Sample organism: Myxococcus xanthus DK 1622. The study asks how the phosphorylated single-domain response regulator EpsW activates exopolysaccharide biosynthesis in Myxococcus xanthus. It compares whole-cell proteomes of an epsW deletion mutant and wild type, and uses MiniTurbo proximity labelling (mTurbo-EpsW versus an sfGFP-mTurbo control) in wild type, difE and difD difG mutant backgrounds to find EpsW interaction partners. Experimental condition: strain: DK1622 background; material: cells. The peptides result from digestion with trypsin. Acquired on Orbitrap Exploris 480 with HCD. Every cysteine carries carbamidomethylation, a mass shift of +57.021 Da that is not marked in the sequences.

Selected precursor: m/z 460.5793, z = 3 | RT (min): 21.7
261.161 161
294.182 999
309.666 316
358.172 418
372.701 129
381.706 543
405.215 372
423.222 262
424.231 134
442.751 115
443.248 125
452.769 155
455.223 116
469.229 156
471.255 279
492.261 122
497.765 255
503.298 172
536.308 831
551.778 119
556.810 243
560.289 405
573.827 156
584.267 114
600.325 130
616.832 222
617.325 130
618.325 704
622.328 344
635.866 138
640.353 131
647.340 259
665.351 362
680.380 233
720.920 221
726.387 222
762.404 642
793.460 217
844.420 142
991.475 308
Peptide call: FLKNDPELEFK
ID confidence: 99%
Elemental formula: C65H98N14O19; Monoisotopic mass: 1378.7133 Da; Mass error: +2.0 ppm; Intensity explained: 71%; Bonds covered: 9 of 10; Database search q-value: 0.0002; Protein match: NADH-quinone oxidoreductase subunit C (nuoC, Q1D8S6); Residues: 22-32; Order not fixed by the main ion series: F10-K11
Ion assignments:
261.161 161 b2
294.182 999 y2
309.666 316 b5^2
358.172 418 KND internal
372.701 129 y6-H2O^2
381.706 543 y6^2
405.215 372 y3-H2O
423.222 262 y3
424.231 134 ?
442.751 115 ?
443.248 125 ?
452.769 155 ?
455.223 116 KNDP internal
469.229 156 PELE internal
471.255 279 LKND internal
492.261 122 ?
497.765 255 ?
503.298 172 b4
536.308 831 y4
551.778 119 y9-NH3^2
556.810 243 ?
560.289 405 y9^2
573.827 156 ?
584.267 114 ?
600.325 130 ?
616.832 222 y10^2
617.325 130 ?
618.325 704 b5
622.328 344 ?
635.866 138 ?
640.353 131 ?
647.340 259 y5-H2O
665.351 362 y5
680.380 233 ?
720.920 221 ?
726.387 222 ?
762.404 642 y6
793.460 217 ?
844.420 142 b7
991.475 308 y8